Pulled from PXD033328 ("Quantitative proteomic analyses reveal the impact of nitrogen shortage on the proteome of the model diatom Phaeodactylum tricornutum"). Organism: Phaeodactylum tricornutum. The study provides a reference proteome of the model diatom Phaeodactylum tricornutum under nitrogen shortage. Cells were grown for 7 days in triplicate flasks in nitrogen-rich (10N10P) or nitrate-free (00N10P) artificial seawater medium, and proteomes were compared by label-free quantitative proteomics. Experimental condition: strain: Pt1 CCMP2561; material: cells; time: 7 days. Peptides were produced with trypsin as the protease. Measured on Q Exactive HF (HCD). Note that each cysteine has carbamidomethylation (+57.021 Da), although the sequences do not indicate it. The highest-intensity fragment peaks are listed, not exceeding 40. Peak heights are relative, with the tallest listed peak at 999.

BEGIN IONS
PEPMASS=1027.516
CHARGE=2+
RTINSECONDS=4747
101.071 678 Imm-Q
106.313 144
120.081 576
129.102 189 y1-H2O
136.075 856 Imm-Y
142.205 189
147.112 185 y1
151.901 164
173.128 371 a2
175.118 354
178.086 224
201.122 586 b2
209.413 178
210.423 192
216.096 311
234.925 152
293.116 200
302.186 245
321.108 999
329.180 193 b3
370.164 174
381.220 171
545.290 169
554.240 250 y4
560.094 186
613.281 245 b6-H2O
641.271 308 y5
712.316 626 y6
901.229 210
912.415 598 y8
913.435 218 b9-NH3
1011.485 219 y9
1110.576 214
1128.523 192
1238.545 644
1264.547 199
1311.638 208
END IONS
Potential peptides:
* SLQSSQIGEIVTVASYDEK	fairly high
Modifications: none; Formula: C88H144N22O34; Explained intensity: 47%; Backbone bonds with an ion: 8 of 18; Source protein: Shikimate dehydrogenase (NADP(+)) (PHATRDRAFT_45535, B7FY07); Residues: 89-107; Protein's organism: Phaeodactylum tricornutum; Neutral mass: 2053.017 Da; Stretches of unproven order: S1-L2, S4-I10, T12-V13, Y16-E18